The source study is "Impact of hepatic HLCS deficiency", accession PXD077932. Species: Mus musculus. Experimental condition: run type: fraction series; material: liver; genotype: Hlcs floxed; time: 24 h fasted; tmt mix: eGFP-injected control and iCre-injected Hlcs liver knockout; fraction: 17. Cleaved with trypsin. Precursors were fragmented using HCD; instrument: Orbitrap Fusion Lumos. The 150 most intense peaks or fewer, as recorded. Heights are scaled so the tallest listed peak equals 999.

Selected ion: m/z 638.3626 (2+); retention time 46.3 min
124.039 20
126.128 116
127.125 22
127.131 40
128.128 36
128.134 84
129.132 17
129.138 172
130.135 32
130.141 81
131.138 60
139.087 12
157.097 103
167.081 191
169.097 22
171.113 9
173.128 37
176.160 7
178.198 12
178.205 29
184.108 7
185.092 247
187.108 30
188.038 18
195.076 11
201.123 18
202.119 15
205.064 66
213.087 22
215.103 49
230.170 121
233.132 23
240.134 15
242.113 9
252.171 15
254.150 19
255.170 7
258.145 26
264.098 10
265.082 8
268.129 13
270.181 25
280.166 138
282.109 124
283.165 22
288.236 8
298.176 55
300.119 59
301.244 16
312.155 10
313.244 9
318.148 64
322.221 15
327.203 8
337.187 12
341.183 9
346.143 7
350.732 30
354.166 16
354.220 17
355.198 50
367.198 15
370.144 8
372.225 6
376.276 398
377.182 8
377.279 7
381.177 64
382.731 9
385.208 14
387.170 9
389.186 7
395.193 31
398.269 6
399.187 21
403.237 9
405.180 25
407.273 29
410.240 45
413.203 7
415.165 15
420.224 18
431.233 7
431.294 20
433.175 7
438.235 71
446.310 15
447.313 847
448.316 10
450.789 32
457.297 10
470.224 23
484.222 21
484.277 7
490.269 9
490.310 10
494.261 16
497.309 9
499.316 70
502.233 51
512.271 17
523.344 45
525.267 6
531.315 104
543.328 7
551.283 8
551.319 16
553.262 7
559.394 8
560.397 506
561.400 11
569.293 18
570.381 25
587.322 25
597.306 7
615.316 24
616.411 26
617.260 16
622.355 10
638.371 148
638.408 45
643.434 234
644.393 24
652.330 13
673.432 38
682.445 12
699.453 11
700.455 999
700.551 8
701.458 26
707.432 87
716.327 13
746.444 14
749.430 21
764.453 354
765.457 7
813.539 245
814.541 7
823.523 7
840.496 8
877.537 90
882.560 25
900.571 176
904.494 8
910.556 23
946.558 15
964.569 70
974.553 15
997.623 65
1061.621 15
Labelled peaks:
- y1, 376.276
- y2, 447.313
- y3, 560.397
- y4, 707.432
- y5, 764.453
- y5++, 382.731
- y6, 877.537
- y7, 964.569
- y8, 1061.621
- y8++, 531.315
- b2, 215.103
- b3, 312.155
- b4, 399.187
- b5, 512.271
- b6, 569.293
- b7, 716.327
- y4-CH4SO, 643.434
- y5-CH4SO, 700.455
- y5-CH4SO++, 350.732
- y6-CH4SO, 813.539
- y7-CH4SO, 900.571
- y7-H2O, 946.558
- y8-CH4SO, 997.623
- y8-CH4SO++, 499.316
- b4-H2O, 381.177
- b5-H2O, 494.261
- b6-H2O, 551.283
- b7-CH4SO, 652.330
- a2, 187.108
- a5, 484.277
- int. SLG-H2O, 240.134
- int. SLG, 258.145
- int. PSL-H2O, 280.166
- int. DPS-H2O, 282.109
- int. PSL, 298.176
- int. DPS, 300.119
- int. LGM[Oxidation], 318.148
- int. PSLG, 355.198
- int. GM[Oxidation]IA, 389.186
- int. SLGM[Oxidation], 405.180
- int. DPSL, 413.203
- int. LGM[Oxidation]I, 431.233
- int. PSLGM[Oxidation], 502.233
- int. PSLGM[Oxidation]I, 615.316
- cleaved tag, 230.170
- tag reporter, 126.128
- tag reporter, 127.125
- tag reporter, 127.131
- tag reporter, 128.128
- tag reporter, 128.134
- tag reporter, 129.132
- tag reporter, 129.138
- tag reporter, 130.135
- tag reporter, 130.141
- tag reporter, 131.138
- y1 M+1, 377.279
- y2 M+1, 448.316
- y3 M+1, 561.400
- y5-CH4SO M+1, 701.458
- y5 M+1, 765.457
- y6-CH4SO M+1, 814.541
Proposed peptide: VDPSLGM[Oxidation]IAK[TMT6plex]
Reliability: 0.99
Matched intensity: 74%
Protein: Carnitine O-palmitoyltransferase 1, liver isoform (Cpt1a, P97742)
Residues: 77-86
Organism: Mus musculus
Precursor neutral mass: 1274.711 Da
Order not fixed by the main ion series: V1-D2